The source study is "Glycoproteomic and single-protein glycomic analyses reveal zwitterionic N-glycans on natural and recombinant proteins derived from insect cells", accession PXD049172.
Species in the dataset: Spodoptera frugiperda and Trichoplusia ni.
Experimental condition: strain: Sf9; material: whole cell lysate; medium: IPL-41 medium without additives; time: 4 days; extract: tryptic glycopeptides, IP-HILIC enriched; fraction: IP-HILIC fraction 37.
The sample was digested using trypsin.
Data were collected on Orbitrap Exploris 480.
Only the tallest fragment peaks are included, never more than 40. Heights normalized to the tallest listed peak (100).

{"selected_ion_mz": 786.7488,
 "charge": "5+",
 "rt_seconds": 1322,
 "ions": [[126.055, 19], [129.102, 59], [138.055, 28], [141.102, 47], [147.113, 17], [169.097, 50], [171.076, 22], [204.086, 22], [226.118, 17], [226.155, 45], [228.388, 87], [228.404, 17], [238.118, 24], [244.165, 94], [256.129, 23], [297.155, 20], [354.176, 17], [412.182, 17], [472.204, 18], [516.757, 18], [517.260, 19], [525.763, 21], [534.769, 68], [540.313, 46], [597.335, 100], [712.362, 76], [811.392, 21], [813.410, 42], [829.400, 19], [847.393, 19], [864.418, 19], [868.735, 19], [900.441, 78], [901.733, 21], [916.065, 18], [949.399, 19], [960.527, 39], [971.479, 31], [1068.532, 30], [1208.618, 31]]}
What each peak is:
147.113 y1 +K
244.165 y2 +P
540.313 y5 +PAQ
597.335 y6 +G
712.362 y7 +D
813.410 y8 +T
900.441 y9 +S
971.479 y10 +A
1068.532 y11 +P
534.769 y11++
129.102 y1-H2O
226.155 y2-H2O
525.763 y11-H2O++
171.076 b2-H3PO4
141.102 internal-PA-CO
169.097 internal-PA
226.118 internal-PQ
238.118 internal-PAS-H2O
256.129 internal-PAS
297.155 internal-PAQ
354.176 internal-GPAQ
472.204 internal-PASTD
Proposed sequence: TS(+79.97)PS(+79.97)T(+79.97)PKPPEKPSSSPSTPQKSDTATPASTDGPAQPK
Reliability: speculative
Also possible: TSPS(+79.97)T(+79.97)PKPPEKPSSS(+79.97)PSTPQKSDTATPASTDGPAQPK (speculative); T(+79.97)SPST(+79.97)PKPPEKPSSS(+79.97)PSTPQKSDTATPASTDGPAQPK (speculative); T(+79.97)SPS(+79.97)TPKPPEKPSSS(+79.97)PSTPQKSDTATPASTDGPAQPK (speculative)